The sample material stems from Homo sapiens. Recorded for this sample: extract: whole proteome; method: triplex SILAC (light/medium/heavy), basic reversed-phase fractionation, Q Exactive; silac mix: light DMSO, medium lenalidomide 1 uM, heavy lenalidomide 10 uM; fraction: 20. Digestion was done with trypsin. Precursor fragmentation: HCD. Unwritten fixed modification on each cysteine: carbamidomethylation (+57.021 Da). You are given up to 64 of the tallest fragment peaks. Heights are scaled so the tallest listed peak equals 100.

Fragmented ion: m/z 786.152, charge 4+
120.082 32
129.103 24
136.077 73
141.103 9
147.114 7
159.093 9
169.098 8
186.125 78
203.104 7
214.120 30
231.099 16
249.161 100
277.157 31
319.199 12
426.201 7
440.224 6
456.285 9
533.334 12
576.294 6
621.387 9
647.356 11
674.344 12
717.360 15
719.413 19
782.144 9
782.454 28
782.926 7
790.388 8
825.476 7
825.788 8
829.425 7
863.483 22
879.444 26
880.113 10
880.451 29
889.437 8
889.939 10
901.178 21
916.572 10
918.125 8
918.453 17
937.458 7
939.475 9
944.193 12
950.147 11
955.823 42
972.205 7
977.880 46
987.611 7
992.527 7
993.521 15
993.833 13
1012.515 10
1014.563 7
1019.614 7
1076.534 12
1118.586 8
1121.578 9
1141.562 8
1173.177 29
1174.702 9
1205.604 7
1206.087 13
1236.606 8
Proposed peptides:
1. YILDKVEEGAFVKEHFDELCWTLTAK	99%
PTMs: only the fixed ones
Explained intensity: 53%
Bonds covered: 15 of 25
Taxon: Homo sapiens
Precursor neutral mass: 3140.579 Da
Fragment annotation: 147.114 = y1 | 319.199 = y3 | 533.334 = y5 | 719.413 = y6 | 879.444 = y7 | 440.224 = y7^2 | 992.527 = y8 | 1121.578 = y9 | 1236.606 = y10 | 889.437 = y14^2 | 1012.515 = y16^2 | 1076.534 = y18^2 | 1205.604 = y20^2 | 918.125 = y23^3 | 955.823 = y24^3 | 993.521 = y25^3 | 277.157 = b2 | 1118.586 = b10 | 674.344 = b17^3 | 717.360 = b18^3 | 129.103 = y1-18 | 249.161 = a2 | 456.285 = LDKV internal | 120.082 = Imm-F | 136.077 = Imm-Y | 159.093 = Imm-W | 880.451 = y7 13C | 889.939 = y14^2 13C | 918.453 = y23^3 13C